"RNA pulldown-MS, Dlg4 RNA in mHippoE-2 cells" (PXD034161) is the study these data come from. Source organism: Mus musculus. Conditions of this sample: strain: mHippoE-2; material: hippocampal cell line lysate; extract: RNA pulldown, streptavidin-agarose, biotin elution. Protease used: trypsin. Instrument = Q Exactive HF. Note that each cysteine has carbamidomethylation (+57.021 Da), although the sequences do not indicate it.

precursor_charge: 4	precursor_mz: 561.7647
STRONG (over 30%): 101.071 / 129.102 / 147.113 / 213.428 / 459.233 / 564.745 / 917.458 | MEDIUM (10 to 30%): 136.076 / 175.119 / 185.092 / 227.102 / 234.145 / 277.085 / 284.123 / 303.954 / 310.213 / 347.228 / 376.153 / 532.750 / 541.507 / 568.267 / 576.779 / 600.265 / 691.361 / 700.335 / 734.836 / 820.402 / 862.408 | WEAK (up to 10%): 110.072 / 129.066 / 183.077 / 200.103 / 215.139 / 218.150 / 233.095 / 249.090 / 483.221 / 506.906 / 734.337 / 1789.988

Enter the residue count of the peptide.
It has 20 residues.

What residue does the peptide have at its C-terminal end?
Lysine [K].

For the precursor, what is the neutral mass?
Neutral mass: 2243.030 Da; formula: (m/z − 1.00728) × 4.

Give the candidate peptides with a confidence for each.
1. M(ox)EVDKPEPADAQPEDTKEAK (high)

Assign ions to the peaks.
101.07 (imm(Q)) | 129.10 (y(1)-H2O+) | 147.11 (y(1)+) | 200.10 (int. AQ) | 218.15 (y(2)+) | 227.10 (int. PE) | 249.09 (a(2)+) | 277.09 (b(2)+) | 284.12 (int. PAD) | 376.15 (b(3)+) | 459.23 (y(8)++) | 483.22 (int. PADAQ) | 564.75 (b(10)++) | 600.27 (b(11)++) | 691.36 (y(6)+) | 700.34 (y(13)++) | 820.40 (y(7)+) | 917.46 (y(8)+)

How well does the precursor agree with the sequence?
The calculated m/z equals 561.7639; accordingly, the error equals +1.5 ppm.

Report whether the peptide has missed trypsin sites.
The enzyme failed to cut after K17, giving a count of 1.

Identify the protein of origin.
Histone acetyltransferase p300 (Ep300, B2RWS6), residues 981 to 1000.

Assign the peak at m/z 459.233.
The signal at m/z 459.233 is annotated y(8)++: the last 8 residues (PEDTKEAK), charge 2+.